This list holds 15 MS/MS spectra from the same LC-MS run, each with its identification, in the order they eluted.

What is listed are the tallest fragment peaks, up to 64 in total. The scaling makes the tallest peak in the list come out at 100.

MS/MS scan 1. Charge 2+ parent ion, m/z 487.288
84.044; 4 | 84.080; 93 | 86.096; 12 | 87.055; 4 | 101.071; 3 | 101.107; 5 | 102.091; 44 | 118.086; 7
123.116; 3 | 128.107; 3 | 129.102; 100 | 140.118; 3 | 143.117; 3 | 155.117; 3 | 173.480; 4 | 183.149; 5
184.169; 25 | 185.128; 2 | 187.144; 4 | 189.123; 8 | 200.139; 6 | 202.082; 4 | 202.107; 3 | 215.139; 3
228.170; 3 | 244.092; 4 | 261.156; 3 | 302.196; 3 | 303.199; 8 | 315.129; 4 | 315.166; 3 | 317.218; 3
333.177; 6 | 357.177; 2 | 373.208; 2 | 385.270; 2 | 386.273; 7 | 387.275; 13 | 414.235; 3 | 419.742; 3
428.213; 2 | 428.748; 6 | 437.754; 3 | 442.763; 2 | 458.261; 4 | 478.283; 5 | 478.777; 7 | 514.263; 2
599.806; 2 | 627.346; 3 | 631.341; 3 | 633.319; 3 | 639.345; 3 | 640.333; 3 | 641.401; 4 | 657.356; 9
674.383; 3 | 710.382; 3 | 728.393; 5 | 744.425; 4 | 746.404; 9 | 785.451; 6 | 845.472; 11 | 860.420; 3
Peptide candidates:
* KTLDQAKAV, secure, 99%
Modifications: none | Molecular formula: C42H76N12O14 | Residues whose order the peaks leave open: Q5-A6
Explained peaks: 84.04: immonium Q-NH3 | 84.08: immonium K-NH3 | 86.10: immonium L/I | 101.07: immonium Q | 101.11: a1 | 118.09: y1 | 189.12: y2 | 317.22: y3 | 414.24: y8-H2O(2+) | 419.74: b8-H2O(2+) | 428.75: b8(2+) | 458.26: b4 | 478.28: precursor-H2O(2+) | 478.78: precursor-NH3(2+) | 631.34: y6 | 639.35: b6-H2O | 640.33: b6-NH3 | 657.36: b6 | 744.43: y7 | 785.45: b7 | 845.47: y8

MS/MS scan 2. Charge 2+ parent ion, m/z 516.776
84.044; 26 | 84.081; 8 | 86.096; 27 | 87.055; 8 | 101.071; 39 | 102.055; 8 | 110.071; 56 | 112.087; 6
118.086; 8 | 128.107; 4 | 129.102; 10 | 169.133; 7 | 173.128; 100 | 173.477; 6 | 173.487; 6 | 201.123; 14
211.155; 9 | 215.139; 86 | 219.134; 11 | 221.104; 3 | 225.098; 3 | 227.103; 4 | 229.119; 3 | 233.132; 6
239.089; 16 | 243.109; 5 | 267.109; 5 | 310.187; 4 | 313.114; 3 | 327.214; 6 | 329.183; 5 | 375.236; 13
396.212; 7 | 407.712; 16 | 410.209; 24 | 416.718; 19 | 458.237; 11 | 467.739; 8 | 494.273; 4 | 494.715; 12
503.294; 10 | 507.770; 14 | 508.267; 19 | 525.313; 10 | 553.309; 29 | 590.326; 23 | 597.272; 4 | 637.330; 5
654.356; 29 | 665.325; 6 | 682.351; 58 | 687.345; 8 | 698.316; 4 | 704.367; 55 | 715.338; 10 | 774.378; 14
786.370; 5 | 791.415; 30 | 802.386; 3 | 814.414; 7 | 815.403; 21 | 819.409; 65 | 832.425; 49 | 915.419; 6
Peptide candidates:
* SLQNSQRTV, secure, 99%
Modifications: none | Molecular formula: C41H73N15O16 | Residues whose order the peaks leave open: S1-L2
Explained peaks: 84.04: immonium Q-NH3 | 86.10: immonium L/I | 87.06: immonium N | 101.07: immonium Q | 112.09: immonium R-NH3 | 118.09: y1 | 173.13: a2 | 201.12: b2 | 219.13: y2 | 329.18: b3 | 375.24: y3 | 407.71: b7(2+) | 416.72: y7(2+) | 458.24: b8(2+) | 503.29: y4 | 507.77: precursor-H2O(2+) | 508.27: precursor-NH3(2+) | 590.33: y5 | 687.35: y6-NH3 | 704.37: y6 | 814.41: b7 | 815.40: y7-NH3 | 832.43: y7
Further peaks fit a co-eluting peptide: RVAPEEHPV [z=2] - 215.14: y2 | 327.21: b3 | 553.31: b5 | 682.35: b6 | 819.41: b7

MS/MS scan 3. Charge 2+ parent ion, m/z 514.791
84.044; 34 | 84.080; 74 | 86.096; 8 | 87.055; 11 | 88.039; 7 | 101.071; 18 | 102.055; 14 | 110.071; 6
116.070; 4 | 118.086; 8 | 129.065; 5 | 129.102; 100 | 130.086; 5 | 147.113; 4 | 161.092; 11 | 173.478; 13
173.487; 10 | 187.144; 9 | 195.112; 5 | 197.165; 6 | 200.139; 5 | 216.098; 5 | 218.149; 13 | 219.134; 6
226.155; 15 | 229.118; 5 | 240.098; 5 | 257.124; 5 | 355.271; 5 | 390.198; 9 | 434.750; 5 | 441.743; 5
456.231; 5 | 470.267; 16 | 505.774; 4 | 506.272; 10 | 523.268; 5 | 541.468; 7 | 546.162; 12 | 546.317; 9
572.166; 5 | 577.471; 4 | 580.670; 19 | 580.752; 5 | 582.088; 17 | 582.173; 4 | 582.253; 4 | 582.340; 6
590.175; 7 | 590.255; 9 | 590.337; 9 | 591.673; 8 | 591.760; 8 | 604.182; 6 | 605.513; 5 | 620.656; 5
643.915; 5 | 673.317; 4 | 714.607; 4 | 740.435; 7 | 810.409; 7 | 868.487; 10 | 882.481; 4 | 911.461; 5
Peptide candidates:
* KILEQQQAA, probable, 90%
Modifications: none | Molecular formula: C44H77N13O15 | Residues whose order the peaks leave open: K1-L3, E4-Q6
Explained peaks: 84.04: immonium E-H2O | 84.08: immonium K-NH3 | 86.10: immonium L/I | 101.07: immonium Q | 102.06: immonium E | 161.09: y2 | 355.27: b3 | 434.75: b7(2+) | 470.27: b8(2+) | 506.27: precursor-NH3(2+) | 740.44: b6 | 868.49: b7

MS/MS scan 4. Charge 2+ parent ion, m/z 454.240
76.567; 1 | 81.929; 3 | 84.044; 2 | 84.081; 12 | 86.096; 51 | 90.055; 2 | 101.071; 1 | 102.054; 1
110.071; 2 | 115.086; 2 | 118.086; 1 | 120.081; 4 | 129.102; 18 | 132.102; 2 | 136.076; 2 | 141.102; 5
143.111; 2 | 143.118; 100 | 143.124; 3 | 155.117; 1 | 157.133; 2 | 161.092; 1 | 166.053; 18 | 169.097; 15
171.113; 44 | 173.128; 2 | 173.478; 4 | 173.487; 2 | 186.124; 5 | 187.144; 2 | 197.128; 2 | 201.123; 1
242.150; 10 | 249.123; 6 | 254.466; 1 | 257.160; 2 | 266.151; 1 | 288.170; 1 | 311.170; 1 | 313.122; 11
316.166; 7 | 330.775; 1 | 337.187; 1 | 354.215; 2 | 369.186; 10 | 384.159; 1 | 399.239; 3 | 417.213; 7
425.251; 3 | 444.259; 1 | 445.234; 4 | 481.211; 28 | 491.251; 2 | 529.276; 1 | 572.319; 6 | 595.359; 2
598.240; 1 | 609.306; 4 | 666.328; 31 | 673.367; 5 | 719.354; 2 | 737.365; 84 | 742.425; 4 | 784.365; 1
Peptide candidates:
* GLAGKPAFM[+15.9949], secure, 99%
Modifications: oxidation on M9 | Molecular formula: C41H66N10O11S | Residues whose order the peaks leave open: G1-L2
Explained peaks: 84.08: immonium K-NH3 | 86.10: immonium L/I | 102.05: y1-CH4SO | 120.08: immonium F | 141.10: PA-CO internal | 143.12: a2 | 166.05: y1 | 169.10: PA internal | 171.11: b2 | 186.12: GK internal | 242.15: b3 | 249.12: y2-CH4SO | 257.16: AGK internal | 313.12: y2 | 316.17: PAF internal | 337.19: y7-CH4SO(2+) | 354.22: AGKP internal | 369.19: y7(2+) | 384.16: y3 | 417.21: y8-NH3(2+) | 444.26: KPAF internal | 445.23: precursor-H2O(2+) | 481.21: y4 | 595.36: b7 | 609.31: y5 | 666.33: y6 | 673.37: y7-CH4SO | 737.37: y7 | 742.43: b8

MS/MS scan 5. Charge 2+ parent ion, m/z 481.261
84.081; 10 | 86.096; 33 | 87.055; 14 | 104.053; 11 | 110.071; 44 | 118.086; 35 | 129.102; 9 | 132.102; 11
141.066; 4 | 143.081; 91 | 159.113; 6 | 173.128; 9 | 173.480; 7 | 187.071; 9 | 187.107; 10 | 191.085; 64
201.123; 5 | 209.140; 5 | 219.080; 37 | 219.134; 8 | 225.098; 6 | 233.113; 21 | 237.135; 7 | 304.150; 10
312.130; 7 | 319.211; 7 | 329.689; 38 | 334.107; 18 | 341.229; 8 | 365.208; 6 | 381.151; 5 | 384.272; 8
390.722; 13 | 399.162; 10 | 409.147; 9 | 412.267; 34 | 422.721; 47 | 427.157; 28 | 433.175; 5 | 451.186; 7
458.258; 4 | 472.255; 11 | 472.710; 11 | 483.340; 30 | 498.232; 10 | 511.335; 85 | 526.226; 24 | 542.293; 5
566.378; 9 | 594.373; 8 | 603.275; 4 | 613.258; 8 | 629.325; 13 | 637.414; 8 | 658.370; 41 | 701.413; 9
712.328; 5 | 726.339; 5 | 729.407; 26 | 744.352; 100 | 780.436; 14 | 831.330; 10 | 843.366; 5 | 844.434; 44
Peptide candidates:
* RIAAVM[+15.9949]ADV, secure, 99%
Modifications: oxidation on M6 | Molecular formula: C40H72N12O13S | Residues whose order the peaks leave open: R1-A3
Explained peaks: 86.10: immonium L/I | 104.05: immonium M | 118.09: y1 | 233.11: y2 | 304.15: y3 | 329.69: b6(2+) | 334.11: M[+15.9949]AD internal | 341.23: b3 | 365.21: b7(2+) | 384.27: a4 | 412.27: b4 | 422.72: b8(2+) | 433.18: y4-H2O | 451.19: y4 | 472.26: precursor-H2O(2+) | 483.34: a5 | 511.34: b5 | 594.37: b6-CH4SO | 603.28: y6-H2O | 658.37: b6 | 701.41: a7 | 729.41: b7 | 780.44: b8-CH4SO | 844.43: b8

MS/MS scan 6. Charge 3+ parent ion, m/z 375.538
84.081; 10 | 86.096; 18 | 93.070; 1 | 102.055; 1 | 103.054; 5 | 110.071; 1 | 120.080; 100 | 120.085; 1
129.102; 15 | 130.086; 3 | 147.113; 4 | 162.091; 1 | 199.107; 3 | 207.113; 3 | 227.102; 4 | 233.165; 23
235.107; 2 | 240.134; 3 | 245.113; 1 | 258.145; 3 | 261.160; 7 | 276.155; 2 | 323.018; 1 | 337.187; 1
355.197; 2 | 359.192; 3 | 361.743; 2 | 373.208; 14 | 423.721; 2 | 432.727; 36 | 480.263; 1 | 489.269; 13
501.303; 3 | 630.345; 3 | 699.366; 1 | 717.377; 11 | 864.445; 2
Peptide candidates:
* FLFSEKPEK, secure, 99%
Modifications: none | Molecular formula: C54H81N11O15 | Residues whose order the peaks leave open: none
Explained peaks: 84.08: immonium K-NH3 | 86.10: immonium L/I | 102.06: immonium E | 120.08: immonium F | 129.10: y1-H2O | 130.09: y1-NH3 | 147.11: y1 | 199.11: PE-CO internal | 207.11: FS-CO internal | 227.10: PE internal | 233.17: a2 | 235.11: FS internal | 258.15: y2-H2O | 261.16: b2 | 276.16: y2 | 355.20: y3-H2O | 359.19: y6(2+) | 373.21: y3 | 423.72: y7-H2O(2+) | 432.73: y7(2+) | 480.26: y8-H2O(2+) | 489.27: y8(2+) | 501.30: y4 | 630.35: y5 | 699.37: y6-H2O | 717.38: y6 | 864.45: y7

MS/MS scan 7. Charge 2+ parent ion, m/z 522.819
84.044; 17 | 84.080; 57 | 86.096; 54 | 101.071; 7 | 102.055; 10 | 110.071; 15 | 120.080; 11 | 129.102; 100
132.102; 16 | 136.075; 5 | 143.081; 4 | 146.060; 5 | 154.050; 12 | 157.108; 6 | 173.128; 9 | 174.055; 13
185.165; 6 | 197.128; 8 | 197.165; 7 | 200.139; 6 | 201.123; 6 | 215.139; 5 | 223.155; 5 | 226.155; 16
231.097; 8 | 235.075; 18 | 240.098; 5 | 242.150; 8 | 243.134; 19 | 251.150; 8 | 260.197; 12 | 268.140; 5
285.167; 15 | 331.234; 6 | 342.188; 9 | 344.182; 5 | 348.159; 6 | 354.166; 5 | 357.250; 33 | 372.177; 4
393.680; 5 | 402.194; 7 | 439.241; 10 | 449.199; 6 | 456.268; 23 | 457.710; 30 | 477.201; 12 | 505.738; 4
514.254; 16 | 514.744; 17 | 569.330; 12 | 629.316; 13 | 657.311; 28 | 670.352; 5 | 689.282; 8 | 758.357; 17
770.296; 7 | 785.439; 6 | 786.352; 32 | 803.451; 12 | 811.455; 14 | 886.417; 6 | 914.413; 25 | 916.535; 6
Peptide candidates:
* KITELEAKL, probable, 90%
Modifications: none | Molecular formula: C47H85N11O15 | Residues whose order the peaks leave open: T3-E6
Explained peaks: 84.04: immonium E-H2O | 84.08: immonium K-NH3 | 86.10: immonium L/I | 102.06: immonium E | 132.10: y1 | 260.20: y2 | 331.23: y3 | 785.44: b7 | 803.45: y7 | 916.54: y8

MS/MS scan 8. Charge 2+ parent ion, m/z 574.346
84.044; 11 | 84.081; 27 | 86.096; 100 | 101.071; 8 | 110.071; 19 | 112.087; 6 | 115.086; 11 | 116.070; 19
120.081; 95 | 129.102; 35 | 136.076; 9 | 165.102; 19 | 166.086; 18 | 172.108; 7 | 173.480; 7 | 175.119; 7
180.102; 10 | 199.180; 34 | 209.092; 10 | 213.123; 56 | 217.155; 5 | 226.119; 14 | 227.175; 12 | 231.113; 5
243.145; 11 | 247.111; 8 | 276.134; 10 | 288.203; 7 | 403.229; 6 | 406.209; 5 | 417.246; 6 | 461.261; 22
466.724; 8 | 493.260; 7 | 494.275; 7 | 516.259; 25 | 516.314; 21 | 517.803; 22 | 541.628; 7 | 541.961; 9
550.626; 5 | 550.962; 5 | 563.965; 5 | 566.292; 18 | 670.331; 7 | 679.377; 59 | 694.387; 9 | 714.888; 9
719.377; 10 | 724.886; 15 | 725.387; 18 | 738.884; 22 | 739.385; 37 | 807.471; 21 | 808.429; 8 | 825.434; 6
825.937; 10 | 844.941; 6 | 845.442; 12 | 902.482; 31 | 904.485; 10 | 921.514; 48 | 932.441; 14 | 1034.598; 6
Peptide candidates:
* ILNKYVERI, secure, 99%
Modifications: none | Molecular formula: C53H90N14O14 | Residues whose order the peaks leave open: R8-I9
Explained peaks: 84.04: immonium E-H2O | 84.08: immonium K-NH3 | 86.10: immonium L/I | 112.09: immonium R-NH3 | 136.08: immonium Y | 199.18: a2 | 227.18: b2 | 288.20: y2 | 406.21: NKY internal | 417.25: y3 | 461.26: y7(2+) | 516.31: y4 | 517.80: y8(2+) | 679.38: y5 | 807.47: y6 | 904.49: y7-NH3 | 921.51: y7 | 1034.60: y8

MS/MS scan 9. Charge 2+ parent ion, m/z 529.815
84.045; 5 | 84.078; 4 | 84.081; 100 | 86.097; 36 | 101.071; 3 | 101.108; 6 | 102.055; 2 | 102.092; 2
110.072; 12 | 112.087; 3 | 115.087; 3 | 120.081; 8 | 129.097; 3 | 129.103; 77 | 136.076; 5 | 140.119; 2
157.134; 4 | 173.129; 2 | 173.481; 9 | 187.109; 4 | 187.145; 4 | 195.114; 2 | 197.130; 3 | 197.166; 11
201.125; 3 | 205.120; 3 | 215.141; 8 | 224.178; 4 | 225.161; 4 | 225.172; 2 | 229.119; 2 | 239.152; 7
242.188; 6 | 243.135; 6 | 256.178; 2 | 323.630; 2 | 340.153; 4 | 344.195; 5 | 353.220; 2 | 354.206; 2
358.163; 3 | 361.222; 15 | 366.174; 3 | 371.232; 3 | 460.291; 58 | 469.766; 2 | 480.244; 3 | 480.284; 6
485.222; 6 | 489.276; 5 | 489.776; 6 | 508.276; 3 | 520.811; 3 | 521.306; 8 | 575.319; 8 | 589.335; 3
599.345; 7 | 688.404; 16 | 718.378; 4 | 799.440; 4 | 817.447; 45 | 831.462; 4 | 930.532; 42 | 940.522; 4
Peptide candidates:
* KLELDVRSV, secure, 99%
Modifications: none | Molecular formula: C46H83N13O15 | Residues whose order the peaks leave open: S8-V9
Explained peaks: 84.05: immonium E-H2O | 84.08: immonium K-NH3 | 86.10: immonium L/I | 101.11: a1 | 102.06: immonium E | 112.09: immonium R-NH3 | 187.11: y2-H2O | 201.13: LD-CO internal | 205.12: y2 | 215.14: LE-CO internal | 224.18: b2-H2O | 225.16: b2-NH3 | 229.12: LD internal | 242.19: b2 | 243.14: LE internal | 256.18: VR internal | 340.15: ELD-H2O internal | 344.20: y3-NH3 | 353.22: b3-H2O | 354.21: b3-NH3 | 358.16: ELD internal | 361.22: y3 | 371.23: b3 | 460.29: y4 | 520.81: precursor-H2O(2+) | 521.31: precursor-NH3(2+) | 575.32: y5 | 599.35: b5 | 688.40: y6 | 799.44: y7-H2O | 817.45: y7 | 930.53: y8

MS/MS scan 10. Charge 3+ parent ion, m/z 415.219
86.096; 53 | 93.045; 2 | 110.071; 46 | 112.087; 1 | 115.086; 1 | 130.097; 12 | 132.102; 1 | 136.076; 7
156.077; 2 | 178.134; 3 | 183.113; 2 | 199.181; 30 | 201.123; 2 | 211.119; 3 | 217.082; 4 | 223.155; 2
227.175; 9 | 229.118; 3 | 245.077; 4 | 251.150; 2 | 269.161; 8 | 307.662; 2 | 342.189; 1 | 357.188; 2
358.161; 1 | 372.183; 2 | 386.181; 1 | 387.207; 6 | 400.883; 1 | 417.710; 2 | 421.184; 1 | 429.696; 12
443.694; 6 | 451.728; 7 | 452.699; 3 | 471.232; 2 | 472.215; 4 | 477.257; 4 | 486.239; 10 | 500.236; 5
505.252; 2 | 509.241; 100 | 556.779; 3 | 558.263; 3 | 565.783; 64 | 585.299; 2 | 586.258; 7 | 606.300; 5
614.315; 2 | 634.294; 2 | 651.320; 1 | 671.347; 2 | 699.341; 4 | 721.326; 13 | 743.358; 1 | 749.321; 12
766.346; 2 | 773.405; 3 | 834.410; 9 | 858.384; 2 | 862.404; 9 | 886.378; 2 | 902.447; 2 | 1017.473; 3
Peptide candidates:
* LLDEARNYHL, secure, 99%
Modifications: none | Molecular formula: C55H86N16O17 | Residues whose order the peaks leave open: A5-Y8
Explained peaks: 86.10: immonium L/I | 110.07: immonium H | 112.09: immonium R-NH3 | 132.10: y1 | 136.08: immonium Y | 199.18: a2 | 201.12: LD-CO internal | 217.08: DE-CO internal | 227.18: b2 | 229.12: LD internal | 245.08: DE internal | 251.15: y2-H2O | 269.16: y2 | 342.19: ARN internal | 357.19: EAR internal | 358.16: LDE internal | 387.21: y6(2+) | 451.73: y7(2+) | 471.23: EARN internal | 472.22: DEAR internal | 500.24: y8-H2O(2+) | 505.25: ARNY internal | 509.24: y8(2+) | 556.78: b9(2+) | 565.78: y9(2+) | 773.41: y6 | 902.45: y7 | 1017.47: y8

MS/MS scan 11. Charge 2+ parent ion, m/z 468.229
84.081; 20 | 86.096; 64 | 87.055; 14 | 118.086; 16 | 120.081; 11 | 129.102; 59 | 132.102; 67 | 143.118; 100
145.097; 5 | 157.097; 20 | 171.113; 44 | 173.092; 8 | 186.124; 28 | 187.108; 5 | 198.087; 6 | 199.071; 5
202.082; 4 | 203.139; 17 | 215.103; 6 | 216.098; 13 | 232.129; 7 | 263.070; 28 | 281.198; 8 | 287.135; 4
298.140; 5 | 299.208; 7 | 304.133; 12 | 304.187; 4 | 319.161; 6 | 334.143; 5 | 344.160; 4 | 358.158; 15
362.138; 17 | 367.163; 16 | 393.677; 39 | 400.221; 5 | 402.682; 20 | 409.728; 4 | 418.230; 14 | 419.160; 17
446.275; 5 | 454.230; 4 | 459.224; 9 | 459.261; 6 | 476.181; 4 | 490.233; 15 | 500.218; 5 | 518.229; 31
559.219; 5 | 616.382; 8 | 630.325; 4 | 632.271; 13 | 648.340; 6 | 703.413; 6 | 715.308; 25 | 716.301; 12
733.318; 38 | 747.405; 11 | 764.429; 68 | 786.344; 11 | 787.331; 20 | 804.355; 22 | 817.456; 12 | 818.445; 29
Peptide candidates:
* GVM[+15.9949]DVNTAL, secure, 99%
Modifications: oxidation on M3 | Molecular formula: C38H66N10O15S | Residues whose order the peaks leave open: G1-V2
Explained peaks: 86.10: immonium L/I | 87.06: immonium N | 129.10: a2 | 132.10: y1 | 145.10: TA-CO internal | 157.10: b2 | 173.09: TA internal | 187.11: DV-CO internal | 198.09: NT-H2O internal | 203.14: y2 | 215.10: DV internal | 216.10: NT internal | 263.07: M[+15.9949]D internal | 287.14: NTA internal | 304.13: b3 | 304.19: y3 | 362.14: VM[+15.9949]D internal | 400.22: y4-H2O | 418.23: y4 | 419.16: b4 | 454.23: b5-CH4SO | 459.22: precursor-H2O(2+) | 476.18: M[+15.9949]DVN internal | 490.23: a5 | 500.22: b5-H2O | 518.23: b5 | 632.27: b6 | 715.31: b7-H2O | 733.32: b7 | 786.34: b8-H2O | 787.33: b8-NH3 | 804.36: b8
Further peaks fit a co-eluting peptide: AVGKIFSNV [z=2] - 118.09: y1 | 171.11: b2 | 232.13: y2 | 319.16: y3 | 616.38: b6 | 703.41: b7 | 764.43: y7 | 817.46: b8

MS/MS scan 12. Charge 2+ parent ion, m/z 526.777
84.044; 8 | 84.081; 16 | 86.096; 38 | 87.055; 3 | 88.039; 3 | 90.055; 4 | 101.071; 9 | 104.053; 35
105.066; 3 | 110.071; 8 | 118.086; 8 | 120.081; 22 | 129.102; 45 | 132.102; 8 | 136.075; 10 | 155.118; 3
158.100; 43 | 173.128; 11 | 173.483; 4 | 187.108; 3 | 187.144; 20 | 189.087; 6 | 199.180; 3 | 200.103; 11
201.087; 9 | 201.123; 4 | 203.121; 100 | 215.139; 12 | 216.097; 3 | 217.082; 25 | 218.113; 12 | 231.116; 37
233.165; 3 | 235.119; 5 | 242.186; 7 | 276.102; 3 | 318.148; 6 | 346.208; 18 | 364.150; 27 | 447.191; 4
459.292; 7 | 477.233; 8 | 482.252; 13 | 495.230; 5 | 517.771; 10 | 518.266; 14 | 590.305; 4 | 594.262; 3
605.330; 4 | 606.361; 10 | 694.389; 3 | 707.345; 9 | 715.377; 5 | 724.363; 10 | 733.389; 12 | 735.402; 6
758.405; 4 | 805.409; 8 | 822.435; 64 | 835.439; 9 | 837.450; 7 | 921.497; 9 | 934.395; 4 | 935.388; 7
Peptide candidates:
* MVSEFLKQA, secure, 99%
Modifications: none | Molecular formula: C47H77N11O14S | Residues whose order the peaks leave open: none
Explained peaks: 84.04: immonium E-H2O | 84.08: immonium K-NH3 | 86.10: immonium L/I | 90.06: y1 | 101.07: immonium Q | 104.05: immonium M | 120.08: immonium F | 187.11: VS internal | 189.09: SE-CO internal | 200.10: y2-H2O | 201.09: y2-NH3 | 203.12: a2 | 217.08: SE internal | 218.11: y2 | 231.12: b2 | 242.19: LK internal | 318.15: b3 | 346.21: y3 | 364.15: SEF internal | 447.19: b4 | 459.29: y4 | 477.23: SEFL internal | 482.25: b8(2+) | 517.77: precursor-H2O(2+) | 518.27: precursor-NH3(2+) | 594.26: b5 | 606.36: y5 | 707.35: b6 | 735.40: y6 | 805.41: y7-NH3 | 822.44: y7 | 835.44: b7 | 921.50: y8

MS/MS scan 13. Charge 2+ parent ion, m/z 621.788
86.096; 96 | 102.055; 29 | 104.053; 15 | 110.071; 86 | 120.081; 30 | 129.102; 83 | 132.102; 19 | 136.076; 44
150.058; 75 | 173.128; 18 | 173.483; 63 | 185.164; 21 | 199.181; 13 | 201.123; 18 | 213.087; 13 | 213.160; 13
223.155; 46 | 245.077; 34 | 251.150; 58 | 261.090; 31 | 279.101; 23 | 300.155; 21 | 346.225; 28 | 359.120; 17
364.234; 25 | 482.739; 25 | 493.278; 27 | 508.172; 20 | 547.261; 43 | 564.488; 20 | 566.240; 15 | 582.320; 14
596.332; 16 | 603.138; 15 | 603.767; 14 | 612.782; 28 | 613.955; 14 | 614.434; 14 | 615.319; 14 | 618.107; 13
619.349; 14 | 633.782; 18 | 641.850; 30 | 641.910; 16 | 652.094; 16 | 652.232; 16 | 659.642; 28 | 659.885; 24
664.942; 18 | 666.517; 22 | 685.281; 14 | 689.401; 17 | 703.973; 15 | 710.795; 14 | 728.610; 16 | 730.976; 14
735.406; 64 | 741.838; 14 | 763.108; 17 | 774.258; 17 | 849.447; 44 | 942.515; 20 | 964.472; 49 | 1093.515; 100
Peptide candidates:
* HLIEEINDEM, secure, 99%
Modifications: none | Molecular formula: C52H83N13O20S | Residues whose order the peaks leave open: H1-L2, E5-I6
Explained peaks: 86.10: immonium L/I | 102.06: immonium E | 104.05: immonium M | 110.07: immonium H | 150.06: y1 | 223.16: a2 | 245.08: DE internal | 251.15: b2 | 261.09: y2-H2O | 279.10: y2 | 346.23: b3-H2O | 359.12: NDE internal | 364.23: b3 | 482.74: b8(2+) | 493.28: b4 | 508.17: y4 | 547.26: b9(2+) | 612.78: precursor-H2O(2+) | 735.41: b6 | 849.45: b7 | 964.47: b8 | 1093.52: b9

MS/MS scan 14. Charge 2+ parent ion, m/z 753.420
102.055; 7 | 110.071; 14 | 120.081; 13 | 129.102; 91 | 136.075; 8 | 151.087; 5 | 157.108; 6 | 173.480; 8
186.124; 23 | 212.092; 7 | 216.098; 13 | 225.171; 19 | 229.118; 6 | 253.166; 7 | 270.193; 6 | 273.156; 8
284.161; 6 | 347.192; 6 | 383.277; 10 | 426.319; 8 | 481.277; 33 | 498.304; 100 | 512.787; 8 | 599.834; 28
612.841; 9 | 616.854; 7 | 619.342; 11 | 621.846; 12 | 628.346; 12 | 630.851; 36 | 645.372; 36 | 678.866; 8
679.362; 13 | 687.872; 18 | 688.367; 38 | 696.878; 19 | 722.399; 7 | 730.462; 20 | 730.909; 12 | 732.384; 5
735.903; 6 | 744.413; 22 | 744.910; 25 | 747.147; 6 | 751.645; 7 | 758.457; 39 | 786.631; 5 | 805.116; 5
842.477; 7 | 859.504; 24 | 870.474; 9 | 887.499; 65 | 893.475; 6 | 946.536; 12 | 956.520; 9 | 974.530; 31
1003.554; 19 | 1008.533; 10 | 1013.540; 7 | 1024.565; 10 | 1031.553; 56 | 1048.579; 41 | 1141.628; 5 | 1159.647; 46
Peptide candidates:
* RLIDFLESGKTNL, secure, 99%
Modifications: none | Molecular formula: C67H112N18O21 | Residues whose order the peaks leave open: R1-L2
Explained peaks: 102.06: immonium E | 120.08: immonium F | 186.12: GK internal | 216.10: TN internal | 229.12: y2-NH3 | 253.17: b2-NH3 | 270.19: b2 | 273.16: SGK internal | 347.19: y3 | 383.28: b3 | 481.28: b4-NH3 | 498.30: b4 | 619.34: y6 | 621.85: b11-H2O(2+) | 628.35: b5-NH3 | 630.85: b11(2+) | 645.37: b5 | 678.87: b12-H2O(2+) | 679.36: b12-NH3(2+) | 687.87: b12(2+) | 730.46: a6 | 744.41: precursor-H2O(2+) | 744.91: precursor-NH3(2+) | 758.46: b6 | 859.50: a7 | 870.47: b7-NH3 | 887.50: b7 | 946.54: a8 | 956.52: b8-H2O | 974.53: b8 | 1003.55: a9 | 1008.53: y9 | 1013.54: b9-H2O | 1031.55: b9 | 1141.63: b10-H2O | 1159.65: b10

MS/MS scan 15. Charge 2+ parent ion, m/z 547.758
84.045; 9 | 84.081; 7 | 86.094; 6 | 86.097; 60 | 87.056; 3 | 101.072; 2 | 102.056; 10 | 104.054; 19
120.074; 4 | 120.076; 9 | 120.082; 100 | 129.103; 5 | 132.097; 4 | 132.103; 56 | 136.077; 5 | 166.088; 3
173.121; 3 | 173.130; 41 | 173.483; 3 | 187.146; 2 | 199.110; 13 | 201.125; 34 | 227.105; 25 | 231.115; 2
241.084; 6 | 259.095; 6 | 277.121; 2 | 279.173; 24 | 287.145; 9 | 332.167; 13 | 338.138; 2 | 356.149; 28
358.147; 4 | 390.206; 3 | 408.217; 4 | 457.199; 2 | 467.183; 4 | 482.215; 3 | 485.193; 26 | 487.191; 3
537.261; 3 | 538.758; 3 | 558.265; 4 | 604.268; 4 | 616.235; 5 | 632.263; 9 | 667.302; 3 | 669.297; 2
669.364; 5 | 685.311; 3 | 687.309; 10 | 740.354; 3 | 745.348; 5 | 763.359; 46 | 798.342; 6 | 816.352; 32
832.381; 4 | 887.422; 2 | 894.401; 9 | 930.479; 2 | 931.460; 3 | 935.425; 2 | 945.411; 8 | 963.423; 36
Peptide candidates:
* SLMPEEEFL, secure, 99%
Modifications: none | Molecular formula: C49H75N9O17S | Residues whose order the peaks leave open: S1-L2, P4-E5
Explained peaks: 84.05: immonium E-H2O | 86.10: immonium L/I | 102.06: immonium E | 104.05: immonium M | 120.08: immonium F | 132.10: y1 | 173.13: a2 | 199.11: PE-CO internal | 201.13: b2 | 227.11: PE internal | 241.08: EE-H2O internal | 259.10: EE internal | 277.12: EF internal | 279.17: y2 | 332.17: b3 | 338.14: PEE-H2O internal | 356.15: PEE internal | 358.15: MPE internal | 390.21: y3-H2O | 408.22: y3 | 485.19: PEEE internal | 487.19: MPEE internal | 537.26: y4 | 538.76: precursor-H2O(2+) | 558.27: b5 | 632.26: PEEEF internal | 669.30: b6-H2O | 687.31: b6 | 745.35: y6-H2O | 763.36: y6 | 798.34: b7-H2O | 816.35: b7 | 894.40: y7 | 935.43: a8 | 945.41: b8-H2O | 963.42: b8

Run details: The biological source of the sample is Homo sapiens. Conditions of this sample: run type: fraction series; strain: SK-N-MC expressing HLA-A*02:01; material: cells; health: Ewing sarcoma; treatment: interferon gamma; dose: 100 IU/mL; time: 24 h; extract: HLA class I peptides (bb7.2 immunoprecipitation); fraction: 9. The peptides went into the measurement without being digested by a protease. These are HCD spectra acquired on Orbitrap Fusion.